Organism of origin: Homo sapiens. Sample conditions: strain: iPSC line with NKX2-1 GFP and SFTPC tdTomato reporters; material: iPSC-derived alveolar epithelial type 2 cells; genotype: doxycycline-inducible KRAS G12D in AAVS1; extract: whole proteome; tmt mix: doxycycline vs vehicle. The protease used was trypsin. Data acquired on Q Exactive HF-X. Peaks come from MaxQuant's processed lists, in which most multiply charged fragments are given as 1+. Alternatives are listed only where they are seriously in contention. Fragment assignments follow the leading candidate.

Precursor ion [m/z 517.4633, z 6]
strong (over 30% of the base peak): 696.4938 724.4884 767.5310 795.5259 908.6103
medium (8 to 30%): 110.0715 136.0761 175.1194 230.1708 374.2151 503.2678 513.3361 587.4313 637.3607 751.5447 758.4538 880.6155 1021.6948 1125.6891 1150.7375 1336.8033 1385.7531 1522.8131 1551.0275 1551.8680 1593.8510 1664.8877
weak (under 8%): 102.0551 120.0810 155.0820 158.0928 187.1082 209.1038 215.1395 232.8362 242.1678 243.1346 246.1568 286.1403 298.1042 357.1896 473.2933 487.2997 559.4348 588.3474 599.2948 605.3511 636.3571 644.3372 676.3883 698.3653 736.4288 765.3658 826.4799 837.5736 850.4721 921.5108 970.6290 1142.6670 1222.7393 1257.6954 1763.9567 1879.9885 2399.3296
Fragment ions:
175.1194	y1 +R
246.1568	y2 +A
374.2151	y3 +Q
487.2997	y4 +I
588.3474	y5 +T
758.4538	y7 +GI
1142.6670	y10 +RID
1257.6954	y11 +D
1385.7531	y12 +Q
1522.8131	y13 +H
1593.8510	y14 +A
1664.8877	y15 +A
1763.9567	y16 +V
587.4313	b1 +[+229.1629]-K[+229.1629]
724.4884	b2 +H
242.1678	b2^3+
795.5259	b3 +A
908.6103	b4 +L
1021.6948	b5 +L
1150.7375	b6 +E
1336.8033	b8 +AD
2399.3296	b18
158.0928	y1-NH3
357.1896	y3-NH3
559.4348	a1
696.4938	a2
767.5310	a3
880.6155	a4
209.1038	int HA
215.1395	int IT
243.1346	int LE
286.1403	int ADV
102.0551	immonium E
110.0715	immonium H
230.1708	whole tag
Likeliest peptide: [+229.1629]-K[+229.1629]HALLEADVAAHQDRIDGITIQAR (0.99)
PTMs: a TMT 6/10/11-plex tag on the N-terminus and a TMT 6/10/11-plex tag on K1
Monoisotopic mass: 3098.7355 Da
Precursor mass error: +0.2 ppm
Intensity explained: 75%
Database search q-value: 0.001
Protein match: Spectrin alpha chain, non-erythrocytic 1 (SPTAN1, Q13813)
Location: 719-742
Order not fixed by the main ion series: A7-D8, R15-D17